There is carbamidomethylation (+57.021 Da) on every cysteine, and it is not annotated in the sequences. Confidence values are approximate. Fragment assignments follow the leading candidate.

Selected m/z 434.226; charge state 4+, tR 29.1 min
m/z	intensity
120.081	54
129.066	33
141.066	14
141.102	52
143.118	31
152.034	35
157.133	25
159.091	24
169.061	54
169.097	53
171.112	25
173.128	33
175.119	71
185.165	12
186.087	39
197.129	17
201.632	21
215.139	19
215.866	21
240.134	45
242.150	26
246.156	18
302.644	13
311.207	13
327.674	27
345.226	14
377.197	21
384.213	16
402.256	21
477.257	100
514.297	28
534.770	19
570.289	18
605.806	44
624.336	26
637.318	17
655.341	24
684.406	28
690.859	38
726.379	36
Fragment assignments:
internal PA-CO: 141.102
internal AV-CO: 143.118
Imm-W: 159.091
b2-NH3: 169.061
internal PA: 169.097
internal AV: 171.112
y1: 175.119
b2: 186.087
y3++: 201.632
internal PAA: 240.134
internal AAV: 242.150
y5++: 327.674
y6++: 384.213
y3: 402.256
y7++: 477.257
y8++: 534.770
y9++: 570.289
y10++: 605.806
y5-NH3: 637.318
y11++: 655.341
y12++: 690.859
y13++: 726.379
Candidate sequences:
1. GQPAAVAADWIHDARR (0.99)
Modified residues: none
Bond coverage: 12 of 15
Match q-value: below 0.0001
Protein: MICOS complex subunit MIC60 (EmuJ_000851600, A0A068Y803)
Measured neutral mass: 1732.875 Da
Order taken from the database: G1-Q2, H12-D13, A14-R15

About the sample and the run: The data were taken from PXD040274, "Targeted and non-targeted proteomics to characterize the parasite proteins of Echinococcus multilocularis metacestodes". The sample comes from Echinococcus multilocularis. The study characterises the proteome of in vitro grown Echinococcus multilocularis metacestodes, comparing vesicle tissue, vesicle fluid and conditioned culture medium, plus vesicle fluid from infected mice, and uses targeted proteomics to follow uptake of HA-tagged antigen B subunits. Experimental condition: material: metacestode vesicle tissue; method: nanoLC C18, Q Exactive, data-dependent label-free. The proteins underwent trypsin digestion. Fragmentation = HCD.